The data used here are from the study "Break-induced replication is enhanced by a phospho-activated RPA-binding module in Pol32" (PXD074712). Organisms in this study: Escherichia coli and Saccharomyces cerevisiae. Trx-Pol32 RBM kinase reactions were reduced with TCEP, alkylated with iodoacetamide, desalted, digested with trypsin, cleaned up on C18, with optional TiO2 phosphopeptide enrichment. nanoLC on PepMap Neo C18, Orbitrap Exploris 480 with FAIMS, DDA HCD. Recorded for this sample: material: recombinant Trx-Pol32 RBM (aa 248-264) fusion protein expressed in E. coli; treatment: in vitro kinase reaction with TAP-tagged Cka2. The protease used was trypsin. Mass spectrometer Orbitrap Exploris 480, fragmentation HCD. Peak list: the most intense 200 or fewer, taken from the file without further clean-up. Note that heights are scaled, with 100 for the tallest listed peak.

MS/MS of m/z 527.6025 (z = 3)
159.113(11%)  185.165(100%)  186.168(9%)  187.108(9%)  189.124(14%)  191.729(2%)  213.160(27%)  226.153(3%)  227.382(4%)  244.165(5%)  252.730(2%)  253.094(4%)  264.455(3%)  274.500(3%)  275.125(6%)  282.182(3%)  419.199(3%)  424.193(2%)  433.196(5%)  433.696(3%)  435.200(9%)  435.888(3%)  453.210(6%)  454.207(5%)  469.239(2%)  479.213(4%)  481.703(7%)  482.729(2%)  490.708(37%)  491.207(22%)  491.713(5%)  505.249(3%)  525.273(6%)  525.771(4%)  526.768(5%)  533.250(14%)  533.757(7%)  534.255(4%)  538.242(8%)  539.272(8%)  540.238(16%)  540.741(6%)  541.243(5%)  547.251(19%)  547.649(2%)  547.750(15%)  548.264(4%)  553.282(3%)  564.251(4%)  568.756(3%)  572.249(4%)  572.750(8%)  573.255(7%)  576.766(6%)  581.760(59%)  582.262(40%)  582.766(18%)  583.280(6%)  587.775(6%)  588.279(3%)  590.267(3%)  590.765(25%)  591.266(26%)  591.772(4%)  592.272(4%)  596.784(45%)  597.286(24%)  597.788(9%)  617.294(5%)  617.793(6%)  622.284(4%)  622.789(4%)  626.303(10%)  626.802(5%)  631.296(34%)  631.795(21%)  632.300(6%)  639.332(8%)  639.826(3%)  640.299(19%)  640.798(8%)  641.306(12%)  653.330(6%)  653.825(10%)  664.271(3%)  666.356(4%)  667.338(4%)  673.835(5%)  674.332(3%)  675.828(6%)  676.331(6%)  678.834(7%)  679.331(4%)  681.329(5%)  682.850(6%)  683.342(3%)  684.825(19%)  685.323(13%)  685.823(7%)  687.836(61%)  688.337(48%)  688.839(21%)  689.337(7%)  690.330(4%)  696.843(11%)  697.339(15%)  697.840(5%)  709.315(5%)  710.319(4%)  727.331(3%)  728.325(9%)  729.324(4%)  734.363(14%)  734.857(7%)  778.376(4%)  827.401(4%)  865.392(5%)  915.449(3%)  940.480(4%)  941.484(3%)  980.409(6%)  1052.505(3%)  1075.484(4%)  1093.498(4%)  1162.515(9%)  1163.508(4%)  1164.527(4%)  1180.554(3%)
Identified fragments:
189.124: y2 +VA
778.376: y7
915.449: y8 +H
1052.505: y9 +H
1180.554: y10 +Q
684.825: y12 2+ +ST
734.363: y13 2+ +V
213.160: b2 +IV
666.356: b6
940.480: b8 +HH
539.272: b9 2+ +H
596.784: b10 2+ +D
653.330: b11 2+ +L
696.843: b12 2+ +S
675.828: y12-H2O 2+
282.182: b3-H2O
587.775: b10-H2O 2+
687.836: b12-H2O 2+
185.165: a2
453.210: int. HDLS
454.207: int. STQH
186.168: a2 isotope
588.279: b10-H2O 2+ isotope
597.286: b10 2+ isotope
597.788: b10 2+ 2nd isotope
676.331: y12-H2O 2+ isotope
685.323: y12 2+ isotope
685.823: y12 2+ 2nd isotope
688.337: b12-H2O 2+ isotope
688.839: b12-H2O 2+ 2nd isotope
689.337: b12-H2O 2+ 3rd isotope
697.339: b12 2+ isotope
697.840: b12 2+ 2nd isotope
941.484: b8 isotope
First choice: IVSTQHHHHDLSVA [99%]
PTMs: none; Molecular formula: C68H105N23O21; Calculated mass: 1579.7855 Da; Mass error: +0.1 ppm; Intensity explained: 41%; Protein: Nickel-responsive regulator (nikR, P0A6Z8); Organism: Escherichia coli; Order not fixed by the main ion series: S3-T4, V13-A14